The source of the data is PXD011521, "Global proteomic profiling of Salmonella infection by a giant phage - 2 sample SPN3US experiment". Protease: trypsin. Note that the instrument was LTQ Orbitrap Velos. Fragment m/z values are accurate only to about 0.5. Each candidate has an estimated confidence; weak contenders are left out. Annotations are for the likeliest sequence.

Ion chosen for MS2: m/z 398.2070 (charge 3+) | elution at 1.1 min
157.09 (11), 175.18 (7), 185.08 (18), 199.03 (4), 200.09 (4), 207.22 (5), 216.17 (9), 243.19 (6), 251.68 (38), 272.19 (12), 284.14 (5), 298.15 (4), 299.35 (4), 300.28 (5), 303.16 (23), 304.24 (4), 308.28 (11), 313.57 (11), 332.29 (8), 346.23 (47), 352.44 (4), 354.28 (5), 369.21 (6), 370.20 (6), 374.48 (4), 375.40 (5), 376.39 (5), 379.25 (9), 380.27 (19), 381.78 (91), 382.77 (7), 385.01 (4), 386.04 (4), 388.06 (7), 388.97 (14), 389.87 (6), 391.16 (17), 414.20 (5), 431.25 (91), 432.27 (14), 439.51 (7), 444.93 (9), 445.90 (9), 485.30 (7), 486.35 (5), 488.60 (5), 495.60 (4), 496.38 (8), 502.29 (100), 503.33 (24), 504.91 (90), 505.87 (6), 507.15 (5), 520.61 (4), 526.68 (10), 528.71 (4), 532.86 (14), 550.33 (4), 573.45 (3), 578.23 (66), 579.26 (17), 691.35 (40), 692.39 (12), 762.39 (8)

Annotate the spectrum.
y(1) +R 175.18
y(2) +Q 303.16
y(3) +Q 431.25
y(4) +A 502.29
y(4)++ 251.68
y(5)++ +L 308.28
y(8)++ +MDF 504.91
b(2) +AL 185.08
b(5) +MDF 578.23
b(6) +L 691.35
b(6)++ 346.23
b(3)-H2O 298.15
a(2) or y(1)-H2O 157.09
y(3)++ or b(4)++ 216.17
y(6)++ or b(7)++ 381.78
y(6) or b(7) 762.39
y(3) iso1 432.27
y(4) iso1 503.33
b(5) iso1 579.26
b(6) iso1 692.39

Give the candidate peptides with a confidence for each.
ALMDFLAQQR 99%

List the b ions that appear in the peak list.
b2, b5 and b6.

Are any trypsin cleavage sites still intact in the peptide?
No, none.

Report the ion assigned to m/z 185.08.
Identity of m/z 185.08: b(2) - the first 2 residues (AL), charge 1+.

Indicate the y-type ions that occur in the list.
y1, y2, y3, y4, y5 and y8.